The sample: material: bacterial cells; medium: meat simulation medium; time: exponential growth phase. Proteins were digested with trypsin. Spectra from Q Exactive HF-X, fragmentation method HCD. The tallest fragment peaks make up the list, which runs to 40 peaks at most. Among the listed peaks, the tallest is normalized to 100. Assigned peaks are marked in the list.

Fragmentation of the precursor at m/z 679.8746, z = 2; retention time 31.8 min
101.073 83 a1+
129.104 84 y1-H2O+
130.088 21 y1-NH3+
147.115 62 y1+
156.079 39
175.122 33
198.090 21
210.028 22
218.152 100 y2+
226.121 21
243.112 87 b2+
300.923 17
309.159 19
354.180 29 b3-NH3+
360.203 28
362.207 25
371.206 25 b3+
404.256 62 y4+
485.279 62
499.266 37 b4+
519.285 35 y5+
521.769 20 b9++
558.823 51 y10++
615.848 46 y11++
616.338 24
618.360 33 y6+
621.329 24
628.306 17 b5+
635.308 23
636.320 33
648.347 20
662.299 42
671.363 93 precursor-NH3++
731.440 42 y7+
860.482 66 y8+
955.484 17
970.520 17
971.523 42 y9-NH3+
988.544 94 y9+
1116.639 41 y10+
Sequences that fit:
- (cam)-ANKQELVDSVAK	probable
Mods: carbamidomethylation on the N-terminus; Formula: C57H99N17O21; Monoisotopic mass: 1357.7201 Da; Error: +10.7 ppm; Cleavages seen: 11 of 11; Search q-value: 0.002; Protein match: DNA-binding protein HU (KII88_07705, A0AB35G0M5); Location: 2-13; Organism: Leuconostoc gelidum